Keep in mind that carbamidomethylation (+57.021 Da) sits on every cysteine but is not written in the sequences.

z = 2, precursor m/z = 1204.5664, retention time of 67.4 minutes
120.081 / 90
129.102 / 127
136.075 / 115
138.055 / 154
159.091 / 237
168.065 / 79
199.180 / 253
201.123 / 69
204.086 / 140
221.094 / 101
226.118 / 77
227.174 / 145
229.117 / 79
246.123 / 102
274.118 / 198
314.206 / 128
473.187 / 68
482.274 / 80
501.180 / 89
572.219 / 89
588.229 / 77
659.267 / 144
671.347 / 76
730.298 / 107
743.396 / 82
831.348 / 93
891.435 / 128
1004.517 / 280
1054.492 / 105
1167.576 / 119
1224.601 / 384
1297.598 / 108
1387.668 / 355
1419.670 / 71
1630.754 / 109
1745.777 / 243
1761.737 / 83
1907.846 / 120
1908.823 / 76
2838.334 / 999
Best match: LISWYDNEYGYSNRVVDLMA, 99%
Modifications: none
Chemical formula: C109H158N26O34S
Monoisotopic mass: 2407.1154 Da
Error: +1.2 ppm
Matched intensity: 50%
Bond coverage: 10 of 19
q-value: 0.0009
Measured neutral mass: 2407.118 Da
Order taken from the database: N7-E8, S12-L18, M19-A20
Fragment matches: {"136.08": "imm Y", "159.09": "imm W", "199.18": "a2", "201.12": "internal-IS", "221.09": "y2", "227.17": "b2", "229.12": "internal-DL", "246.12": "internal-SW-CO", "274.12": "internal-SW", "314.21": "b3", "482.27": "b4-H2O", "1004.52": "y9", "1167.58": "y10", "1224.60": "y11", "1387.67": "y12", "1630.75": "y14", "1745.78": "y15", "1908.82": "y16"}

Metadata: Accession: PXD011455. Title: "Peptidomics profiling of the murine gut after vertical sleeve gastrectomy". Derived from Mus musculus. Recorded for this sample: extract: 80% acetonitrile supernatant, HLB solid phase extraction, reduced and alkylated peptides. No enzymatic digestion preceded the measurement of these peptides. MS used: Q Exactive.